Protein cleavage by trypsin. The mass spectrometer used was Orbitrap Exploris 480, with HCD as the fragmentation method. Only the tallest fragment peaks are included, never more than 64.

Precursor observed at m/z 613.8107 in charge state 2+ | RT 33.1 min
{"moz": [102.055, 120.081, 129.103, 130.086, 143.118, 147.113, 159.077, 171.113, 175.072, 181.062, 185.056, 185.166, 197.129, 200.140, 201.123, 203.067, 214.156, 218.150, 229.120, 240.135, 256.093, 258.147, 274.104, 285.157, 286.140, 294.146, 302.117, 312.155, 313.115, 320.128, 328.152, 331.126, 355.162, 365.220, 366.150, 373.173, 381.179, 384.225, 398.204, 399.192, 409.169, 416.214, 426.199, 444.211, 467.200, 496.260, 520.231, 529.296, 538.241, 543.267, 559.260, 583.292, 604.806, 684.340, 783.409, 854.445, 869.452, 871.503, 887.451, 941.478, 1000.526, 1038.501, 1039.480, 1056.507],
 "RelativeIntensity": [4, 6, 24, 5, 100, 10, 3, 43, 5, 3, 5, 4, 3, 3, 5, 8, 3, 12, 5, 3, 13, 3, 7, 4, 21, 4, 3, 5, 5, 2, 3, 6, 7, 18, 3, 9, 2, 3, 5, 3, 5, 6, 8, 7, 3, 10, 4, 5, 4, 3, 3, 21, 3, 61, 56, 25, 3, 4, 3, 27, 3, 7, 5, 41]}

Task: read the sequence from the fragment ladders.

A precursor at m/z 613.8107 with charge 2+ means a neutral mass of 1225.607 Da.

Starting from water plus a proton (19.018), the y series reads from the C-terminus:
y1 147.113: +128.095 = K
y2 218.150: +71.037 = A
y3 365.220: +147.070 = F
y4 496.260: +131.040 = M
y5 583.292: +87.032 = S
y6 684.340: +101.048 = T
y7 783.409: +99.069 = V
y8 854.445: +71.036 = A
y9 941.478: +87.033 = S
y10 1056.507: +115.029 = D
Taking the last y ion from MH+ leaves 170.11 = a gap (could be A + V, or G + L/I, in either order)

Take a proton (1.007) as the start and read the b series from the N-terminus:
b2 171.113: +170.106 = a gap (could be A + V, or G + L/I, in either order)
b3 286.140: +115.027 = D
b4 373.173: +87.033 = S
b5 444.211: +71.038 = A

So far the sequence reads <170.106>DSAVTSMFAK, with masses in place of the unread parts.

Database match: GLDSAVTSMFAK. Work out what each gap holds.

170.106: GL, 170.106 by calculation
Its calculated mass is 1225.601 Da, and the precursor gives 1225.607.

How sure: confident
Explained peaks:
120.081 → imm. F
129.103 → y1-H2O
130.086 → y1-NH3
143.118 → a2
147.113 → y1
159.077 → internal SA
171.113 → b2
175.072 → internal DS-CO
185.056 → internal DS-H2O
200.140 → y2-H2O
201.123 → y2-NH3
203.067 → internal DS
218.150 → y2
229.120 → internal LD
256.093 → internal DSA-H2O
258.147 → a3
274.104 → internal DSA
286.140 → b3
302.117 → internal TSM-H2O
320.128 → internal TSM
355.162 → b4-H2O
365.220 → y3
366.150 → internal SMF
373.173 → b4
416.214 → a5
426.199 → b5-H2O
444.211 → b5
467.200 → internal TSMF
496.260 → y4
583.292 → y5
604.806 → parent-H2O^2
684.340 → y6
783.409 → y7
854.445 → y8
941.478 → y9
1038.501 → y10-H2O
1039.480 → y10-NH3
1056.507 → y10